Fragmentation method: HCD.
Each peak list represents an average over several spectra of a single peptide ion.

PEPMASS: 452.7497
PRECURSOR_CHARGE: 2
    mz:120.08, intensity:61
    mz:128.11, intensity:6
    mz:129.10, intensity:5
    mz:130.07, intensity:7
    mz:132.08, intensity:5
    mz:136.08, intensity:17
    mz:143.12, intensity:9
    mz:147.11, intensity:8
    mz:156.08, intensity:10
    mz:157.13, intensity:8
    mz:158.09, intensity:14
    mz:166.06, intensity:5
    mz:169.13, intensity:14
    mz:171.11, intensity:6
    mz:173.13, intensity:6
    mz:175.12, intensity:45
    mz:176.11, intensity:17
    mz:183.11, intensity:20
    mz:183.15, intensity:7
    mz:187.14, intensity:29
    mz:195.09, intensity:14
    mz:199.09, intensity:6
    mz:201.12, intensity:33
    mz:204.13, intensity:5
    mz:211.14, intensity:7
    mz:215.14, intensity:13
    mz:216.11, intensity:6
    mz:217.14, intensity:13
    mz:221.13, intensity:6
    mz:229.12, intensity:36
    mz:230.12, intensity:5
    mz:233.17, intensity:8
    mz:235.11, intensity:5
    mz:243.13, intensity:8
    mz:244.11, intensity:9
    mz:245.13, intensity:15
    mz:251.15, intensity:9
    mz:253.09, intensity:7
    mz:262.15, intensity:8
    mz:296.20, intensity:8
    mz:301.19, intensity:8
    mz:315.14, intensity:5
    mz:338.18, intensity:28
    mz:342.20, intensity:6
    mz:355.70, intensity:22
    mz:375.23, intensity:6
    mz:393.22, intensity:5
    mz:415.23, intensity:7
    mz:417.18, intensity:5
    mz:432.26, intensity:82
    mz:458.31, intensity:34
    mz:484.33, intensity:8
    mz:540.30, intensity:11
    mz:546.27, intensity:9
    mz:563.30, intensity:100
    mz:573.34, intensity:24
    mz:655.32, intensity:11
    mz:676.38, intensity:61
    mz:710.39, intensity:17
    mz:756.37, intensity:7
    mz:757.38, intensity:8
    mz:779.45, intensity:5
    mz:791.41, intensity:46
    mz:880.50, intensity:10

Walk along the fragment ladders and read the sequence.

The precursor is at m/z 452.7497, its charge is 2+, and its neutral mass is 903.485 Da.

y-ion series, C-terminus onward, starting at 19.018 (water plus a proton):
y1 175.12: +156.10 = R
y2 262.15: +87.03 = S
y3 375.23: +113.08 = L/I
y4 432.26: +57.03 = G
y5 563.30: +131.04 = M
y6 676.38: +113.08 = L/I
y7 791.41: +115.03 = D
Intact peptide (MH+) less the final y ion: 113.08 = L/I

The b series goes from the N-terminus, and its starting value is a proton (1.007):
b2 229.12: +228.11 = tentatively D + L/I, or E + V, or M + P, order unknown
b3 342.20: +113.08 = L/I

The matching peptide is LDIMGLSR; 903.485 Da is its calculated mass. Caveat: nothing in these steps tells L from I.

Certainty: 0.99
Annotated peaks: 175.12 is y1 | 262.15 is y2 | 375.23 is y3 | 432.26 is y4 | 563.30 is y5 | 676.38 is y6 | 791.41 is y7 | 229.12 is b2 | 342.20 is b3 | 158.09 is y1-NH3 | 245.13 is y2-NH3 | 415.23 is y4-NH3 | 546.27 is y5-NH3 | 201.12 is a2 | 143.12 is GL-CO internal | 171.11 is GL internal | 417.18 is DIMG internal